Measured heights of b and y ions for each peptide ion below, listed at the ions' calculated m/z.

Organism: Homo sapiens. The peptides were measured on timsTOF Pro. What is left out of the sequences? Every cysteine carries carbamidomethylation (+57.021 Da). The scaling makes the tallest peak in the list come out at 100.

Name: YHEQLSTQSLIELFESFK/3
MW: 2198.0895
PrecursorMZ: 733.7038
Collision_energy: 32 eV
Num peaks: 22
301.130 37 b2
381.213 29 y3
430.172 26 b3
506.771 39 y8++
510.256 34 y4
537.746 64 b9++
558.231 25 b4
650.830 36 b11++
657.324 35 y5
671.315 45 b5
715.352 38 b12++
721.382 68 y12++
758.347 100 b6
770.408 23 y6
859.394 85 b7
899.451 61 y7
987.453 4 b8
1012.535 42 y8
1074.485 17 b9
1125.619 13 y9
1187.569 15 b10
1212.651 28 y10

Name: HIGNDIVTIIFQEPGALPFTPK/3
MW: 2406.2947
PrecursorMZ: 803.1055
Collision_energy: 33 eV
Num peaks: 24
425.725 52 b8++
464.269 100 y9++
482.267 66 b9++
537.242 73 b5
538.809 72 b10++
589.334 58 y5
612.343 46 b11++
650.326 57 b6
666.353 82 y12++
676.372 48 b12++
702.419 44 y6
740.893 61 b13++
749.394 32 b7
830.477 58 y8
850.442 20 b8
927.530 42 y9
963.526 74 b9
1056.572 56 y10
1076.610 65 b10
1184.631 29 y11
1223.678 39 b11
1331.699 7 y12
1444.783 53 y13
1480.779 30 b13

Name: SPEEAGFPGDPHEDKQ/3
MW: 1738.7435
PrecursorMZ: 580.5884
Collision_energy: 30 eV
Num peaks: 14
314.135 64 b3
377.180 100 y6++
443.177 79 b4
511.731 58 y9++
519.241 75 y4
571.236 71 b6
656.300 43 y5
718.304 41 b7
753.353 77 y6
925.401 20 y8
987.405 17 b10
1022.454 70 y9
1226.544 66 y11
1297.581 77 y12

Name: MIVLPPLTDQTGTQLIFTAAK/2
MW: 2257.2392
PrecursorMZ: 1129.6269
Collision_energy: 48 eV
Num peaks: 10
245.132 100 b2
344.200 86 b3
457.284 46 b4
537.303 75 y5
554.337 44 b5
865.522 36 b8
1049.599 15 y10
1393.732 47 y13
1494.780 7 y14
1495.782 52 b14

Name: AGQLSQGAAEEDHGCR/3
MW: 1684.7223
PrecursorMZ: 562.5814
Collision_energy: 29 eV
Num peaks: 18
392.171 48 y3
451.675 29 y7++
487.193 61 y8++
522.712 100 y9++
529.230 41 y4
551.223 50 y10++
615.252 58 y11++
644.257 29 y5
658.768 50 y12++
715.310 45 y13++
756.313 47 b15++
773.299 27 y6
807.850 95 y15++
902.342 59 y7
973.379 25 y8
1044.416 22 y9
1101.438 25 y10
1229.496 33 y11

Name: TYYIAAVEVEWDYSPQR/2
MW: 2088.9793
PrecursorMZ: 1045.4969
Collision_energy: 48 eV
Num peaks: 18
265.118 68 b2
400.230 59 y3
428.182 75 b3
487.262 61 y4
541.266 51 b4
612.303 51 b5
650.326 100 y5
683.340 36 b6
765.353 53 y6
782.408 47 b7
911.451 61 b8
951.432 55 y7
1010.519 32 b9
1080.474 29 y8
1308.585 13 y10
1407.654 45 y11
1478.691 45 y12
1549.728 6 y13

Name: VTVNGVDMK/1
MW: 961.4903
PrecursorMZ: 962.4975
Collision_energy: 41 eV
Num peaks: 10
393.180 73 y3
414.235 78 b4
492.249 70 y4
549.270 43 y5
570.325 52 b6
663.313 56 y6
685.352 100 b7
762.381 94 y7
816.392 50 b8
863.429 39 y8

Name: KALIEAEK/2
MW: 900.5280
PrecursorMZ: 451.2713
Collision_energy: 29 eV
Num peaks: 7
276.155 65 y2
347.193 50 y3
476.235 83 y4
555.350 100 b5
589.319 62 y5
702.403 35 y6
773.440 65 y7

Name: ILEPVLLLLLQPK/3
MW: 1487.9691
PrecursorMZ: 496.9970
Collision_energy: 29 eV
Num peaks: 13
227.175 75 b2
244.166 96 y2
356.218 59 b3
372.224 100 y3
453.271 90 b4
485.308 84 y4
552.339 85 b5
598.392 60 y5
665.423 88 b6
711.476 48 y6
778.507 48 b7
824.560 69 y7
937.644 56 y8

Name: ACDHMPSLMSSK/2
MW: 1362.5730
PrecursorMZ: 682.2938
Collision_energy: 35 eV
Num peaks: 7
484.161 39 b4
615.201 100 b5
749.386 90 y7
880.427 69 y8
912.370 59 b8
1043.411 28 b9
1132.513 35 y10

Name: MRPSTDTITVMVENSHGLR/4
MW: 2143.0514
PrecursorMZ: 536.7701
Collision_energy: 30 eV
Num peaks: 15
285.161 57 y5++
395.182 100 b7++
406.704 24 y7++
482.283 27 y4
569.315 41 y5
571.293 35 y10++
683.358 22 y6
688.308 32 b6
788.379 17 b14++
789.356 26 b7
812.401 33 y7
900.424 36 b16++
911.469 29 y8
985.477 12 b18++
1042.510 25 y9

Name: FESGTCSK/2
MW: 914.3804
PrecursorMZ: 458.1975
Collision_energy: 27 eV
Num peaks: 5
394.175 51 y3
495.223 45 y4
552.245 78 y5
639.277 100 y6
768.319 74 y7

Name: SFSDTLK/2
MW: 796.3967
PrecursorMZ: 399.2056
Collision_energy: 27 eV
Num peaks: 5
260.197 100 y2
361.245 43 y3
476.271 8 y4
563.304 95 y5
710.372 62 y6

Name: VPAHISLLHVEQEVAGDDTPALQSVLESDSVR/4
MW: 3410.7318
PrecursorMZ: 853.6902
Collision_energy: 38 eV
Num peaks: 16
518.309 36 b5
692.321 40 y6
700.873 60 y13++
727.394 100 b13++
776.928 69 b14++
805.405 27 y7
831.509 38 b8
904.473 58 y8
955.984 74 b18++
991.505 58 y9
1006.508 64 b19++
1090.553 36 b21++
1119.564 42 y10
1147.095 31 b22++
1232.648 12 y11
1254.640 6 b24++